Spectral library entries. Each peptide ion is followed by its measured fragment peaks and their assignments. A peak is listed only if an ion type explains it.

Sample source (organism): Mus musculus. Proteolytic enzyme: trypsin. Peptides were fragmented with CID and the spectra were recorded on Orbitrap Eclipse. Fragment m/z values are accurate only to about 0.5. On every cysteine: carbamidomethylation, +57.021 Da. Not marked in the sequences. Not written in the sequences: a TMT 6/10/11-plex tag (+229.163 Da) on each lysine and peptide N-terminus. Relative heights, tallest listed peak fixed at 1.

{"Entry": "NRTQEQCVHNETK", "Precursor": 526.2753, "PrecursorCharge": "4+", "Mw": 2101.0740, "mz": [376.29, 461.80, 477.33, 478.42, 522.02, 542.76, 574.02, 606.30, 623.60, 692.14, 720.33, 721.45], "int": [0.307, 0.757, 0.648, 0.161, 0.261, 0.740, 0.491, 0.319, 1.000, 0.632, 0.349, 0.160], "assignment": ["y1", "b9+++", "y2", "y2 isotope", "p-H2O++++", "b11+++", "b7++", "y3", "b8++", "b9++", "y4", "y4 isotope"]}
Assignment confidence: 99%